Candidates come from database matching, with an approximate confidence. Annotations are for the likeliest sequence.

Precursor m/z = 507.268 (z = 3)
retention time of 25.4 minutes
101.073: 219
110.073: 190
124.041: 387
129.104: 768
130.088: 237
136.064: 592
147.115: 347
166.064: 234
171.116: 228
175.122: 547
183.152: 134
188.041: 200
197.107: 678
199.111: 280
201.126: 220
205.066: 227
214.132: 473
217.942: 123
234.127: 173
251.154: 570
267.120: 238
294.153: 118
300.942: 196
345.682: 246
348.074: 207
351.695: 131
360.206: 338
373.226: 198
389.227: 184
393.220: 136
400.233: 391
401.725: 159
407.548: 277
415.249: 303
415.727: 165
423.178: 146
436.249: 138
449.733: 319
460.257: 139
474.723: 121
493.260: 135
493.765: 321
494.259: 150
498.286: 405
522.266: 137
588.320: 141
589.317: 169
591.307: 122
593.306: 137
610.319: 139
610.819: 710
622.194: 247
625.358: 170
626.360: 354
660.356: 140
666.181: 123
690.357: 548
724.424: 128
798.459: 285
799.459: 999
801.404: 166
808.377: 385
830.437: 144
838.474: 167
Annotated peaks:
y1 +K 147.115
y2 +M[Oxidation] 294.153
y3 +V 393.220
y4 +E 522.266
y5 +A 593.306
y6 +P 690.357
y6++ 345.682
b2 +IH 251.154
b6++ 351.695
b7 +Q 830.437
b7++ 415.727
y1-H2O 129.104
y1-NH3 130.088
y6-CH4SO 626.360
Q immonium 101.073
H immonium 110.073
Match: IHIHSNQPAEVM[Oxidation]K (prob. 0.99)
PTMs: oxidation on M12
Molecular formula: C65H106N20O20S
Explained intensity: 26%
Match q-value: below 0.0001
Protein: Fatty acid-binding protein DegV (CKN69_04640, A0A7Z8D1B2)
Protein positions: 276-288
Residues whose order the peaks leave open: I1-H2, I3-N6

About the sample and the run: Recorded for this sample: material: bacterial cells; medium: meat simulation medium; time: exponential growth phase. Protease used: trypsin. Instrument: Q Exactive HF-X, HCD.